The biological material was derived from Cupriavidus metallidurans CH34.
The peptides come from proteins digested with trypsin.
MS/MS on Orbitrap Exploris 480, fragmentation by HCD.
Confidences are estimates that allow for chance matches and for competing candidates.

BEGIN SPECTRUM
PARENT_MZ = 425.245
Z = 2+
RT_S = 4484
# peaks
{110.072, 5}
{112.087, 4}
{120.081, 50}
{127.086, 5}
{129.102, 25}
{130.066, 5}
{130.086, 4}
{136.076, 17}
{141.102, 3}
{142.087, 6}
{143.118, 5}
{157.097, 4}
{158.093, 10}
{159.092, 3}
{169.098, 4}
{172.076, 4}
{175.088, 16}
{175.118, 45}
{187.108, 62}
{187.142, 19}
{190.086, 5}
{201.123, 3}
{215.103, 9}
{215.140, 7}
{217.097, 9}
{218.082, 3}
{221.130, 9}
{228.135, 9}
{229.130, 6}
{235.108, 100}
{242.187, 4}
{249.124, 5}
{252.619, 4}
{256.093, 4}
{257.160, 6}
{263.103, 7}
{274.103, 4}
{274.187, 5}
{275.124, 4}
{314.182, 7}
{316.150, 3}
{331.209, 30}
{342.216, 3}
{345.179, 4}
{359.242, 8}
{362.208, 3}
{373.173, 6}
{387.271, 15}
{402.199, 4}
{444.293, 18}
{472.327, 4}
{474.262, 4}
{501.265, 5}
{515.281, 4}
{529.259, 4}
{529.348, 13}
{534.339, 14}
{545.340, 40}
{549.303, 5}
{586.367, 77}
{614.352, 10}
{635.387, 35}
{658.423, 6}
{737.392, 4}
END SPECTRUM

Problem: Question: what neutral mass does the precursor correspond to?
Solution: It comes to 848.475 Da, via (m/z − 1.00728) × 2.

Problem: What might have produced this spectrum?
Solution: DVTFLVR (0.98)

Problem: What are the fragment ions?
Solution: 112.087 [imm(R-17)] | 120.081 [imm(F)] | 158.093 [y_1-17] | 175.118 [y_1] | 187.108 [a_2] | 215.103 [b_2] | 257.160 [y_2-17] | 274.187 [y_2] | 316.150 [b_3] | 362.208 [int. TFL] | 387.271 [y_3] | 534.339 [y_4] | 635.387 [y_5]